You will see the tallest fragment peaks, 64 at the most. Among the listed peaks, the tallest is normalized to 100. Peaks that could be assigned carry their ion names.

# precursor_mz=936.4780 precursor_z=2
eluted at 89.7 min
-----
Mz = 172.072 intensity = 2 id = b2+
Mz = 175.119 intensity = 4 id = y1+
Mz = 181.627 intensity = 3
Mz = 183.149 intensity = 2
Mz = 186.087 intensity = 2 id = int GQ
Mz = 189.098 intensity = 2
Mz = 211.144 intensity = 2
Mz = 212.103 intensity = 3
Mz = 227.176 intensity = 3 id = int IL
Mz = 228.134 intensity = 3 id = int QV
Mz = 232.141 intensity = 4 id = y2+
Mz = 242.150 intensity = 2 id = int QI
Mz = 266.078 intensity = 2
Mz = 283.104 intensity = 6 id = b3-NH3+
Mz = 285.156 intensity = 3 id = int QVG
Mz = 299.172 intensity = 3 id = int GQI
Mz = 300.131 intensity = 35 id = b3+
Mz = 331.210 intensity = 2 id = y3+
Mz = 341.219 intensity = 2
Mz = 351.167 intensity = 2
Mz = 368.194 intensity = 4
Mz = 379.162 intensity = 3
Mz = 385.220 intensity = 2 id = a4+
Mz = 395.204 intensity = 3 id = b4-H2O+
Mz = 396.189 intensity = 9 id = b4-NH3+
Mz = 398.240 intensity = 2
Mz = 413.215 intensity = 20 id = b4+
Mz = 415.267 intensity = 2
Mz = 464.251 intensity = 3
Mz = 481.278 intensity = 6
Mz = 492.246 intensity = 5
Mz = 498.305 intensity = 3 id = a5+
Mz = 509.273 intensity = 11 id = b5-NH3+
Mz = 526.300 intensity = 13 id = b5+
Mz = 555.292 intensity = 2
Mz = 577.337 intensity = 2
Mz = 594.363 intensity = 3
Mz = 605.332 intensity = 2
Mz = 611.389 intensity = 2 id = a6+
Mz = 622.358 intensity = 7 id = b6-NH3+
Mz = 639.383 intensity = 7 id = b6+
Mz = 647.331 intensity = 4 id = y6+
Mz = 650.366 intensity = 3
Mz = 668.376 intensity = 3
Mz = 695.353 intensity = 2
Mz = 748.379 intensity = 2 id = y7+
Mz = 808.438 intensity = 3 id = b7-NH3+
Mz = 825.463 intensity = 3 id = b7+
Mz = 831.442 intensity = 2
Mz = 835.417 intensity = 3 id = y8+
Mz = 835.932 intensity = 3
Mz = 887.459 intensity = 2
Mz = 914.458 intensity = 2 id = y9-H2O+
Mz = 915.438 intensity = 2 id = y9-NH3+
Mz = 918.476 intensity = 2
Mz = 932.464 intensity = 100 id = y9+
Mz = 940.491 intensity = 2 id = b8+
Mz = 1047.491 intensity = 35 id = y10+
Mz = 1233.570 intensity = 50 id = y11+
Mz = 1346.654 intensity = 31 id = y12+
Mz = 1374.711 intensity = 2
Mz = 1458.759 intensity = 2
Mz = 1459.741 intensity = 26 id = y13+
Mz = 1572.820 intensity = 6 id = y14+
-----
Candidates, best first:
#1 NGQILLWDPSTGMQVGR (prob. 99%)
Backbone bonds with an ion: 13 of 16
Source protein: Notchless protein homolog 1 (Nle1, A0A9J7GD12)
Organism: Cricetulus griseus

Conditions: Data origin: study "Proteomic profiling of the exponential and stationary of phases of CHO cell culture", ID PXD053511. Origin (species): Cricetulus griseus. Peptides were generated by digestion with trypsin. Acquisition: HCD on Orbitrap Eclipse.